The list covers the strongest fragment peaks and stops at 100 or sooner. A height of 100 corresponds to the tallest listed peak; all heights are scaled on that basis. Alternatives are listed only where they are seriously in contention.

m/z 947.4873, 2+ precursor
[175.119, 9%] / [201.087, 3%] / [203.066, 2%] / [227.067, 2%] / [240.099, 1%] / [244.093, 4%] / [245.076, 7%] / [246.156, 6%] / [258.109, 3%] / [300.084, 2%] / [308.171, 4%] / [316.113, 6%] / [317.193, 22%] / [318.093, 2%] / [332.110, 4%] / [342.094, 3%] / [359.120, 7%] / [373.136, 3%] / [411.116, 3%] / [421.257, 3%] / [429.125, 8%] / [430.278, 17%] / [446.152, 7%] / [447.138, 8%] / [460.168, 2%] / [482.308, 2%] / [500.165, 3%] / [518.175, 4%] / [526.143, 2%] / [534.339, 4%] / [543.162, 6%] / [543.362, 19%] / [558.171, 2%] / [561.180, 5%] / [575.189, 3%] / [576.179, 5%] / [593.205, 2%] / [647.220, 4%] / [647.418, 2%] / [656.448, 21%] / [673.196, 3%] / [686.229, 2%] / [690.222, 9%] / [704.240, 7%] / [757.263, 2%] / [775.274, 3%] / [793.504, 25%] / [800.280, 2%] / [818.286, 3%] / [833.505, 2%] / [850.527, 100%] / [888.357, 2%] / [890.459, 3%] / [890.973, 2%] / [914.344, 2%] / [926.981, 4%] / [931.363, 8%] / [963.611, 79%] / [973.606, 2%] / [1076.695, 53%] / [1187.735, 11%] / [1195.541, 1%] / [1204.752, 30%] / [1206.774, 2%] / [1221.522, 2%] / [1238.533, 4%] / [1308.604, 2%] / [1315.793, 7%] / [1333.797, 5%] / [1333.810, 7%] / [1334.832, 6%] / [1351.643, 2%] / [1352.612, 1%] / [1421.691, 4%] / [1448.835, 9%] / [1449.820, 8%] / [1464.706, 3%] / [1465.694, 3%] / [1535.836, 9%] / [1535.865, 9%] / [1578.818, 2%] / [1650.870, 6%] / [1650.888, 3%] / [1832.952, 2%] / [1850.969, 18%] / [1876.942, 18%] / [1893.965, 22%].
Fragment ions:
- y1 +R, 175.119
- y2 +A, 246.156
- y3 +A, 317.193
- y4 +I, 430.278
- y5 +L, 543.362
- y6 +L, 656.448
- y7 +H, 793.504
- y8 +G, 850.527
- y9 +L, 963.611
- y9++, 482.308
- y10 +L, 1076.695
- y11 +Q, 1204.752
- y12 +E, 1333.797
- y13 +D, 1448.835
- y14 +S, 1535.865
- y15 +D, 1650.888
- y16++ +E, 890.459
- b2 +(carb)-AE, 244.093
- b3 +D, 359.120
- b4 +S, 446.152
- b5 +D, 561.180
- b6 +E, 690.222
- b7 +Q, 818.286
- b8 +L, 931.363
- b11 +LGH, 1238.533
- b13 +LL, 1464.706
- y8-NH3, 833.505
- y11-NH3, 1187.735
- y12-H2O, 1315.793
- b8-NH3, 914.344
- p, 1893.965
- int. DS, 203.066
- int. ED-H2O, 227.067
- int. EQ-H2O, 240.099
- int. ED, 245.076
- int. EQ, 258.109
- int. DSD-H2O, 300.084
- int. LGH, 308.171
- int. DSD, 318.093
- int. EDS, 332.110
- int. DEQ, 373.136
- int. LLGH, 421.257
- int. EDSD, 447.138
- int. SDEQ, 460.168
Potential peptides:
1. (carb)-AEDSDEQLLGHLLIAAR (0.85)
Calculated mass: 1892.9592 Da
Error: +0.4 ppm
Explained intensity: 75%
Backbone bonds with an ion: 16 of 16
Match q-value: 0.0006
Source protein: Histidine triad nucleotide-binding protein 1-like (LOC113504097, A0A7E5WNT6)
Species: Trichoplusia ni
Neutral mass: 1892.960 Da
Residues whose order the peaks leave open: none

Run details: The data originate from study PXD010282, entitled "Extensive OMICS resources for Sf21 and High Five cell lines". The study covers Spodoptera frugiperda and Trichoplusia ni. The enzyme used for digestion was trypsin. Fragment m/z values are singly charged equivalents where a charge could be assigned, and as recorded otherwise.